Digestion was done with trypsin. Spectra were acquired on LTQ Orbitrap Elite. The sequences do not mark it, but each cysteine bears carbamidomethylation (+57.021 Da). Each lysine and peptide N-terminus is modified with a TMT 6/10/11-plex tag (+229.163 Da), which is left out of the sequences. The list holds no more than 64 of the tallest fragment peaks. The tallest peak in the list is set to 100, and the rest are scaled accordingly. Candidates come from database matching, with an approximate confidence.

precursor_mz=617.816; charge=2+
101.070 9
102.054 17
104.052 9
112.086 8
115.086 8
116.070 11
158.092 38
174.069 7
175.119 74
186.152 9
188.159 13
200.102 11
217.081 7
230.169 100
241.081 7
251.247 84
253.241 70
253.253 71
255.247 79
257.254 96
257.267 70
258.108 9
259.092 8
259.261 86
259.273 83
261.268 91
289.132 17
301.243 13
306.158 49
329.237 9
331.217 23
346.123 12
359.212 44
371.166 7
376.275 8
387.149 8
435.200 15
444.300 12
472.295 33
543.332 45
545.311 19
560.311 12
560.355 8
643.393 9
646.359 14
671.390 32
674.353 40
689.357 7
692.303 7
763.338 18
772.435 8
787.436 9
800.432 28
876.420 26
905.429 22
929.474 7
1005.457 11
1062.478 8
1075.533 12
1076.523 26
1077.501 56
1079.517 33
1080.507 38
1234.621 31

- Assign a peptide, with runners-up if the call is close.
  EIAQEEMR
Posterior probability: 99%

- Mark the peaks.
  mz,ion
101.070,imm. Q
102.054,imm. E
104.052,imm. M
112.086,imm. R-17
158.092,y(1)-17
175.119,y(1)
230.169,whole tag
289.132,y(2)-17
306.158,y(2)
331.217,a(1)
359.212,b(1)
387.149,QEE internal
435.200,y(3)
444.300,a(2)
472.295,b(2)
543.332,b(3)
643.393,a(4)
671.390,b(4)
692.303,y(5)
763.338,y(6)
772.435,a(5)
800.432,b(5)
876.420,y(7)
929.474,b(6)
1234.621,precursor

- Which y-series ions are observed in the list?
  y1, y2, y3, y5, y6 and y7.

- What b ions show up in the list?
  b1, b2, b3, b4, b5 and b6.